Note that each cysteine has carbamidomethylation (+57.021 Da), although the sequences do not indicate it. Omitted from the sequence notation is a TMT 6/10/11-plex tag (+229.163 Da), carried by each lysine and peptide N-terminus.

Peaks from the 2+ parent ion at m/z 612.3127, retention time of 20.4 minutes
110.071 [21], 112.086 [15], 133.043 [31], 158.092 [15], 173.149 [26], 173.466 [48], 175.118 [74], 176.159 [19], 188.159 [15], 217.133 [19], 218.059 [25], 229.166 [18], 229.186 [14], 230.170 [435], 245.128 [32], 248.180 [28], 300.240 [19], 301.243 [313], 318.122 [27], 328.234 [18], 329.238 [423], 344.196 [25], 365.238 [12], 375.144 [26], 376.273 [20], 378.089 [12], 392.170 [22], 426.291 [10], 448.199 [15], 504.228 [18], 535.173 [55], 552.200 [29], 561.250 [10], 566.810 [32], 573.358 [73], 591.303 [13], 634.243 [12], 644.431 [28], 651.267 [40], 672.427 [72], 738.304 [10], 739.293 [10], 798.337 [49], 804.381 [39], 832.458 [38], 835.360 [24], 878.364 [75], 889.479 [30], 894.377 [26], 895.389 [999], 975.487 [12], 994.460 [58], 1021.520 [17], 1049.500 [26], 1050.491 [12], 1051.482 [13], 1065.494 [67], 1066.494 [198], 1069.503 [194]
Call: VPFVCGCR
Probability: 99%
Alternative assignments: none
Modified residues: only the fixed ones; Molecular formula: C50[13C]4H87N14[15N]O13S2; Calculated mass: 1222.6154 Da; Matched intensity: 76%; Cleavages seen: 7 of 7; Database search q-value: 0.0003; Protein: pyridoxal 5'-phosphate synthase (glutamine hydrolyzing) (CTHT_0037170, G0S7V9); Protein positions: 133-140; Species: Chaetomium thermophilum; Order not fixed by the main ion series: none
Peaks accounted for: 895.39 (y7), 230.17 (cleaved tag), 329.24 (b1), 301.24 (a1), 878.36 (y7-NH3), 175.12 (y1), 573.36 (b3), 672.43 (b4), 535.17 (y4-NH3), 798.34 (y6), 651.27 (y5), 832.46 (b5), 245.13 (int. PF), 133.04 (imm C(cam)), 889.48 (b6), 552.20 (y4), 644.43 (a4), 318.12 (y2-NH3), 1049.50 (b7), 375.14 (y3-NH3), 218.06 (int. CG), 344.20 (int. PFV), 392.17 (y3), 217.13 (int. PF-CO), 504.23 (int. PFVC), 1021.52 (a7), 158.09 (y1-NH3), 112.09 (imm R-NH3), 448.20 (y7++), 378.09 (int. CGC), 634.24 (y5-NH3), 426.29 (b2), 561.25 (int. PFVCG)

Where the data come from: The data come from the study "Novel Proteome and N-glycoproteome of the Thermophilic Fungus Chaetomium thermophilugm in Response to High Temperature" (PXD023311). The sample originates from Thermochaetoides thermophila. The protein sample was treated with trypsin for digestion. For these measurements the instrument was Q Exactive Plus and fragmentation was done by HCD.